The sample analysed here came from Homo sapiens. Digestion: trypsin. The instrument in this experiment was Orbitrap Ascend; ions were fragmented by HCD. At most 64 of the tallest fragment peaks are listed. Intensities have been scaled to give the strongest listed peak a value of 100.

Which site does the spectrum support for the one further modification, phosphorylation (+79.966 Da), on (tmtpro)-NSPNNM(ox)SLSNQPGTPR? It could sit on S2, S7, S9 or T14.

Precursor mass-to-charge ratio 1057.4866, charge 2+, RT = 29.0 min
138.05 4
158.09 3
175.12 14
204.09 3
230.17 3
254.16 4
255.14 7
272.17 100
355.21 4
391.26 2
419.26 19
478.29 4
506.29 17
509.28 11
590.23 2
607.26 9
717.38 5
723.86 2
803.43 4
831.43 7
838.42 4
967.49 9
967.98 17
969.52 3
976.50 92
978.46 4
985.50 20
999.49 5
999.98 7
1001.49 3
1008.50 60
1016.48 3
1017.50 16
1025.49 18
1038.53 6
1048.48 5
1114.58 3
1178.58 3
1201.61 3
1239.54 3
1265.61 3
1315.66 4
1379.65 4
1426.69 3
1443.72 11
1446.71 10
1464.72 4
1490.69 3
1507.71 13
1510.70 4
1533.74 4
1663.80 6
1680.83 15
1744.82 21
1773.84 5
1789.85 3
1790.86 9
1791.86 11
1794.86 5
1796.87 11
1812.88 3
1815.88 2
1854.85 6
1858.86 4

On the basis of y5 at 607.26, b10 at 1379.65 and b11 at 1507.71, the site that fits is T14, not S9. The assignment to T14 agrees with y5 at 607.26, b10 at 1379.65 and b11 at 1507.71, while the assignment to S7 does not. b2 at 506.29, y5 at 607.26 and b11 at 1507.71 can be matched with the modification on T14, but not with it on S2. T14 bears the modification, and the peptide is (tmtpro)-NSPNNM(ox)SLSNQPGT(ph)PR.

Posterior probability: 99%
Peak identities:
| m/z | ion |
|---|---|
| 175.12 | y1 |
| 272.17 | y2 |
| 607.26 | y5 |
| 419.26 | b1 |
| 506.29 | b2 |
| 717.38 | b4 |
| 831.43 | b5 |
| 978.46 | b6 |
| 1178.58 | b8 |
| 1265.61 | b9 |
| 1379.65 | b10 |
| 1507.71 | b11 |
| 158.09 | y1-NH3 |
| 254.16 | y2-H2O |
| 255.14 | y2-NH3 |
| 355.21 | y3-H3PO4 |
| 509.28 | y5-H3PO4 |
| 590.23 | y5-NH3 |
| 838.42 | y8-H3PO4 |
| 1038.53 | y10-H3PO4 |
| 1510.70 | y14-H3PO4 |
| 1114.58 | b8-CH4SO |
| 1201.61 | b9-CH4SO |
| 1315.66 | b10-CH4SO |
| 1443.72 | b11-CH4SO |
| 1490.69 | b11-NH3 |
| 1744.82 | b14-H3PO4 |
| 391.26 | a1 |
| 478.29 | a2 |
| 803.43 | a5 |
| 1008.50 | precursor-H3PO4(2+) |
| 1025.49 | precursor-CH4SO(2+) |
| 1048.48 | precursor-H2O(2+) |